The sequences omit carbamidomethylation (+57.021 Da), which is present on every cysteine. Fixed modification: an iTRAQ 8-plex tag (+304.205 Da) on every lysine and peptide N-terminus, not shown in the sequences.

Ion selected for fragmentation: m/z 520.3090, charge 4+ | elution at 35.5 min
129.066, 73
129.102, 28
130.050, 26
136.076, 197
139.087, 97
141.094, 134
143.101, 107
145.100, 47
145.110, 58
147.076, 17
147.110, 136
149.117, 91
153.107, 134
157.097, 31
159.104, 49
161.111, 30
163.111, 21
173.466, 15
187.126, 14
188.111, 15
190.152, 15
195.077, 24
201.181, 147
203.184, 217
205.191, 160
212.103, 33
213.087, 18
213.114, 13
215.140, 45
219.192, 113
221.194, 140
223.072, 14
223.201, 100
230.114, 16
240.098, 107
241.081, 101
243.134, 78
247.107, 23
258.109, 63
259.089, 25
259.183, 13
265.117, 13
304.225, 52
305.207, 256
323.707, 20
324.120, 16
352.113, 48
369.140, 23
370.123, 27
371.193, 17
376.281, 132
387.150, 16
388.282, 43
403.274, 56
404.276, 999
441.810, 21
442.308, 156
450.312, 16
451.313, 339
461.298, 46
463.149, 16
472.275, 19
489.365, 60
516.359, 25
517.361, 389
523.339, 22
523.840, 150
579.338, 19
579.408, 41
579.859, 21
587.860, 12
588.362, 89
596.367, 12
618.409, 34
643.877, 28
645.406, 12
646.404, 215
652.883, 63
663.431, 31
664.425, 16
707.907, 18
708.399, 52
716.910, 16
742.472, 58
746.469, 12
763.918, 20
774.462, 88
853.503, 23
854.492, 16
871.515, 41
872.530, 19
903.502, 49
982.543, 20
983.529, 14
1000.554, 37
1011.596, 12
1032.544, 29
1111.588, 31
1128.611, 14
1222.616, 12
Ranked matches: {"VLEQEEYKK": "very strong"}
Modified residues: only the fixed ones
Calculated monoisotopic mass: 2077.2187 Da
Cleavages seen: 8 of 8
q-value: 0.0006
Cleavage: one end was not made by the enzyme
Residues the ladder does not order: none
Fragment matches:
451.313 → y1+
442.308 → y2++
523.840 → y3++
588.362 → y4++
652.883 → y5++
716.910 → y6++
404.276 → b1+
517.361 → b2+
646.404 → b3+
774.462 → b4+
903.502 → b5+
1032.544 → b6+
643.877 → y5-H2O++
707.907 → y6-H2O++
708.399 → y6-NH3++
376.281 → a1+
489.365 → a2+
618.409 → a3+
746.469 → a4+
230.114 → int(EQ-CO)
240.098 → int(EQ-H2O)
241.081 → int(EE-H2O)
243.134 → int(LE)
258.109 → int(EQ)
259.089 → int(EE)
369.140 → int(EQE-H2O)
387.150 → int(EQE)
596.367 → int(YK)
136.076 → imm. Y

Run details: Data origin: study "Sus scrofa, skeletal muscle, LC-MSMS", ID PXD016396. Sample from Sus scrofa domesticus. Sample conditions: run type: fraction series; strain: Duroc x Landrace x Large White crossbred; material: longissimus dorsi skeletal muscle; multiplexed diets: control (1.31% lysine), lysine deficiency (0.83% lysine), lysine rescue, pooled reference; fraction: 8. Protease: trypsin. The fragmentation method was HCD, and the measurements were made on Orbitrap Fusion.